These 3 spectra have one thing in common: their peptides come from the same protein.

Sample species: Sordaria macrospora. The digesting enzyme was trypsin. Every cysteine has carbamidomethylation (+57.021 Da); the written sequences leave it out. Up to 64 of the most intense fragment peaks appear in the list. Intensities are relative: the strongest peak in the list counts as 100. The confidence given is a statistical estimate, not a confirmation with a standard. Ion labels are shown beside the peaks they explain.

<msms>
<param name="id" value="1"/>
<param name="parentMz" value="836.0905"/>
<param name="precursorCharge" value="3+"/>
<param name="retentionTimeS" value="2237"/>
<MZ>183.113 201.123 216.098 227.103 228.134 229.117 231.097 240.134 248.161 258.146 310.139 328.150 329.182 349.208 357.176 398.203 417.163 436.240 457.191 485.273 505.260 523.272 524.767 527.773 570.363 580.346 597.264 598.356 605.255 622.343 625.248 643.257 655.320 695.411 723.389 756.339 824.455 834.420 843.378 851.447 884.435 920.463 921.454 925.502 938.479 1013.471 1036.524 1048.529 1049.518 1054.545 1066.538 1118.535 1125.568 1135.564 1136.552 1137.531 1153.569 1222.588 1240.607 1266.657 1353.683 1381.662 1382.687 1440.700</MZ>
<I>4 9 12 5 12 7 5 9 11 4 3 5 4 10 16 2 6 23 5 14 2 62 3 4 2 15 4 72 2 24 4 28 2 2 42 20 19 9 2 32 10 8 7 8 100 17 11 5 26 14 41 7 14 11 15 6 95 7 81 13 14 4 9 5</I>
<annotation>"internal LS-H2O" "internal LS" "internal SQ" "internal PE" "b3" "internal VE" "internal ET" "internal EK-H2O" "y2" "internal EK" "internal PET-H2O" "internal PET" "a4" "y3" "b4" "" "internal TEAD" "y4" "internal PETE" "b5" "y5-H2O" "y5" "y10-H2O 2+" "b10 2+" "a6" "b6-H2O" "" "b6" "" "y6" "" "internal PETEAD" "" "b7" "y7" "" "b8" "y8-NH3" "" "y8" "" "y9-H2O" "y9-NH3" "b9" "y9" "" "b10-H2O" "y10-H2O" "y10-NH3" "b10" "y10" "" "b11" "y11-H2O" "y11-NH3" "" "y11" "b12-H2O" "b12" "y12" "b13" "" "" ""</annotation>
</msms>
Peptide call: AGVEKLPETEADLSQSQTVSSTTK (confidence 99%)

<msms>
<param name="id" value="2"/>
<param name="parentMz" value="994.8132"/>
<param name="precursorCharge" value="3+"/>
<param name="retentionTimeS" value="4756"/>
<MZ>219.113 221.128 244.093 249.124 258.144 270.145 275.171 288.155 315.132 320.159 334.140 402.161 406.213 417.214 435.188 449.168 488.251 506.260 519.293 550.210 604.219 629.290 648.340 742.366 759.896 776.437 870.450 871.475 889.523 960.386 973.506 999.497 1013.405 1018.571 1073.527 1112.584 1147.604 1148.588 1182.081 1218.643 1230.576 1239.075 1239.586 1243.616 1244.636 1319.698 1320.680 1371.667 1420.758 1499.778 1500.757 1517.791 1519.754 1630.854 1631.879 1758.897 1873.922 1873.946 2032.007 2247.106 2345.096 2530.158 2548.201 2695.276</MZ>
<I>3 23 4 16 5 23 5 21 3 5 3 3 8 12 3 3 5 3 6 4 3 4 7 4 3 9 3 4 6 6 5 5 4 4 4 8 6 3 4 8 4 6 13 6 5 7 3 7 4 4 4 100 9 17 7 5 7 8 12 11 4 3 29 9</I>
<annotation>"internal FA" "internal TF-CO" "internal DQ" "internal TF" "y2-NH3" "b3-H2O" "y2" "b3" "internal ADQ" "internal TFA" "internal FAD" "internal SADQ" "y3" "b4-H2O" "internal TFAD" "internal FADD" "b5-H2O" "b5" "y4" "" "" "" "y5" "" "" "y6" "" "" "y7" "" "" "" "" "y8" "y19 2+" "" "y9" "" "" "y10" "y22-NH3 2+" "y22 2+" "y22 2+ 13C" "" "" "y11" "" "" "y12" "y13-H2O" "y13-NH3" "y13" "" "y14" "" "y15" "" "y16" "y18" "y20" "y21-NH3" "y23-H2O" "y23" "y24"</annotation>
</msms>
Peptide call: SVTFADDTNSADQLPTTAEELKELMQK (confidence 99%)

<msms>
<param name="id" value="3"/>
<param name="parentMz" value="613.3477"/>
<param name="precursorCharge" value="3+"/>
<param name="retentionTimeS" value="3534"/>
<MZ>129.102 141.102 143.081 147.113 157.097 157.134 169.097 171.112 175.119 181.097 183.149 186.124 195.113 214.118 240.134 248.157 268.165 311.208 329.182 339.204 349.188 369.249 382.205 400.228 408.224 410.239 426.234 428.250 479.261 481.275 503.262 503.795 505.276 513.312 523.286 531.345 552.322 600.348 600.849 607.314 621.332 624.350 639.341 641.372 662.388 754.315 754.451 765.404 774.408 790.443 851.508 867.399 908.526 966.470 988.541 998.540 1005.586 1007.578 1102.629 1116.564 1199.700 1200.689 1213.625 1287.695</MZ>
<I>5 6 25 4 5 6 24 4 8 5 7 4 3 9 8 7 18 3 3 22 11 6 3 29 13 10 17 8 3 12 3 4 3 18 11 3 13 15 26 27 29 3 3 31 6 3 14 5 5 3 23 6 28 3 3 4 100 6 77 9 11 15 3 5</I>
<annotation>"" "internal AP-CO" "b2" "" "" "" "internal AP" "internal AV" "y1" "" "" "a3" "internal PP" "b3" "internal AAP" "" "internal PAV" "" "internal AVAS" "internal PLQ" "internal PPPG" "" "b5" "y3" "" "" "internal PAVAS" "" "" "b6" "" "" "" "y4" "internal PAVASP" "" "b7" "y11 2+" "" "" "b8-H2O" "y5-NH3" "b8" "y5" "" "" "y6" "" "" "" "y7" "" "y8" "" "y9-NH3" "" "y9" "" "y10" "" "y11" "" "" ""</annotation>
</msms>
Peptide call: AAAPAVASPPPGPLQLPQR (confidence 99%)

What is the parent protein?
DUF3835 domain-containing protein (SMACR_05774, A0A8S8ZNG6).

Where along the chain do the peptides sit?
AGVEKLPETEADLSQSQTVSSTTK (176-199), SVTFADDTNSADQLPTTAEELKELMQK (239-265), AAAPAVASPPPGPLQLPQR (481-499).

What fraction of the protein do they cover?
70 out of 598 residues (12%).